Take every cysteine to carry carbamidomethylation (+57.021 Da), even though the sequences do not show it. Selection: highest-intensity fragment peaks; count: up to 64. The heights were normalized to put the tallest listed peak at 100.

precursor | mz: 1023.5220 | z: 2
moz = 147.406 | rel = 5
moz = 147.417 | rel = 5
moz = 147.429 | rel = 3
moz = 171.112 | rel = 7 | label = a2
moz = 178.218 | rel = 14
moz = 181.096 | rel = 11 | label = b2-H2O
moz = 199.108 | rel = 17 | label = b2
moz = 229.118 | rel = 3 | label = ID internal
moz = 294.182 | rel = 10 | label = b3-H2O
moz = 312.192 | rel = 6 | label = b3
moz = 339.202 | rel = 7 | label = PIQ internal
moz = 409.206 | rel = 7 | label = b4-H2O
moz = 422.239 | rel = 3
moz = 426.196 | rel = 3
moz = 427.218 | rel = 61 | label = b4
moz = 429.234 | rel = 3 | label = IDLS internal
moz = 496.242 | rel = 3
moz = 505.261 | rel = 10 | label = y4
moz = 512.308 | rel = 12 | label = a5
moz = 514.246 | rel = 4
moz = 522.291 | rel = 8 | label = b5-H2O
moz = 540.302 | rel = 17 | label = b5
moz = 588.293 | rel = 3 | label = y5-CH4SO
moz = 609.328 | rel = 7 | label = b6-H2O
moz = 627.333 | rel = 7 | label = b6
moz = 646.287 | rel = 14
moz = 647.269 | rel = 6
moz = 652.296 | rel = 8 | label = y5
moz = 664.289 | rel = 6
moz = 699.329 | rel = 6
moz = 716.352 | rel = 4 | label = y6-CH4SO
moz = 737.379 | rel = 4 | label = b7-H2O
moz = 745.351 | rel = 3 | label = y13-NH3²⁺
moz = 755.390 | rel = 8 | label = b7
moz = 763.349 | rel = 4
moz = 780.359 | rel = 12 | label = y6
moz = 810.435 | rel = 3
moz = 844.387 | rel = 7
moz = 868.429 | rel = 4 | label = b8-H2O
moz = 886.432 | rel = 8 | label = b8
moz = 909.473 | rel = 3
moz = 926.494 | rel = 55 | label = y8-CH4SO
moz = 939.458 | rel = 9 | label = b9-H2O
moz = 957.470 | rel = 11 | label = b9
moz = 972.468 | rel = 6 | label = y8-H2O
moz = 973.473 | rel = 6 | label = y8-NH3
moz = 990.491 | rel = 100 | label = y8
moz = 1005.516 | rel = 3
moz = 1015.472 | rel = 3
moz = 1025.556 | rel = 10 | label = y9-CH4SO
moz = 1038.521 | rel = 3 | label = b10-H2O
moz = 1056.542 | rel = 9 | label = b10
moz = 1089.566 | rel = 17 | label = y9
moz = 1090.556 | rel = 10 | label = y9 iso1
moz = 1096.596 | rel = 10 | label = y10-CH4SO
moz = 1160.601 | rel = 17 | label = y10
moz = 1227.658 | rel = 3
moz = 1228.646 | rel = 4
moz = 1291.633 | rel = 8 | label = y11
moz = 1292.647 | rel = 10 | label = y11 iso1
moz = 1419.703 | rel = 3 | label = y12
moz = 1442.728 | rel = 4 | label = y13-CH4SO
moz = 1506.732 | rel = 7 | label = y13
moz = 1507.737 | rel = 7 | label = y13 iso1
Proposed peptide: PTIDLSQMAVPIQM(ox)TQEK, 0.99
PTMs: oxidation on M14
Elemental formula: C87H148N22O30S2
Monoisotopic mass: 2045.0173 Da
Mass error: +5.9 ppm
Backbone bonds with an ion: 12 of 17
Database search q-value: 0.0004
Precursor neutral mass: 2045.029 Da
Termini: one end was not made by the enzyme
Stretches of unproven order: P1-T2, P11-I12, T15-K18

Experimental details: Data were collected with HCD fragmentation on Orbitrap Fusion ETD. The sample consists of synthetic peptides.